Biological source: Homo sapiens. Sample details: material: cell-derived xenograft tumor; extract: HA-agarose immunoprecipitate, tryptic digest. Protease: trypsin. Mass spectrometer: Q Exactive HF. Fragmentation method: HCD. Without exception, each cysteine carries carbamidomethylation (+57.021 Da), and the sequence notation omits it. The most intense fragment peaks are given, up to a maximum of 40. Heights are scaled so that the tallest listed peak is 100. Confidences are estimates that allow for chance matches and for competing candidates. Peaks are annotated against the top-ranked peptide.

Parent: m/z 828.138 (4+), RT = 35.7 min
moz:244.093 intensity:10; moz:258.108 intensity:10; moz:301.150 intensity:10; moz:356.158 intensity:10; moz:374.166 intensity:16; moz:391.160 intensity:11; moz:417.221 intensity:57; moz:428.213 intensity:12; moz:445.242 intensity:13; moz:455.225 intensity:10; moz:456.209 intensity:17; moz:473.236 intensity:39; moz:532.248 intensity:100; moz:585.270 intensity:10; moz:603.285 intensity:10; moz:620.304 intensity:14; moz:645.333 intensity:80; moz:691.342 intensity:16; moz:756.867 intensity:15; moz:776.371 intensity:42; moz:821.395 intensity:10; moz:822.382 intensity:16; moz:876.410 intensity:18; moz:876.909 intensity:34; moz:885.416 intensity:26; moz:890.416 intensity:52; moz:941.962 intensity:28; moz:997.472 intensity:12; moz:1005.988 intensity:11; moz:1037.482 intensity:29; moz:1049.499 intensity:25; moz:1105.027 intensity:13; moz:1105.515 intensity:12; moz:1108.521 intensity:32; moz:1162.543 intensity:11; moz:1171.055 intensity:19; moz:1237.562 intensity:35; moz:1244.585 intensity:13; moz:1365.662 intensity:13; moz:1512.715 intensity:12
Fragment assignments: 532.25 (y4+); 645.33 (y5+); 417.22 (y3+); 890.42 (y7+); 776.37 (y6+); 473.24 (b5+); 1237.56 (y10+); 876.91 (y14-NH3++); 1108.52 (y9+); 1037.48 (y8+); 941.96 (y15++); 885.42 (y14++); 1049.50 (y17++); 1171.06 (y19++); 876.41 (y14-H2O++); 456.21 (b5-NH3+); 691.34 (b7+); 374.17 (b4+); 822.38 (b8+); 756.87 (y12++); 620.30 (b6+); 1244.59 (y20++); 1365.66 (y11+); 445.24 (a5+); 1105.03 (y18-NH3++); 1512.72 (y12+); 997.47 (y16-NH3++); 391.16 (internal FDQ); 1162.54 (y19-NH3++); 1005.99 (y16++); 356.16 (b4-H2O+); 455.23 (b5-H2O+); 301.15 (internal SNV); 244.09 (internal DQ); 821.40 (y13++); 258.11 (internal QE)
Leading candidate: ATSNVFAMFDQSQIQEFKEAFNMIDQNR [high]
Formula: C144H217N39O47S2; Theoretical neutral mass: 3308.5230 Da; Intensity explained: 95%; Cleavages seen: 21 of 27; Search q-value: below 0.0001; Precursor neutral mass: 3308.523 Da; Residues the ladder does not order: A1-N4, D10-Q11, Q26-R28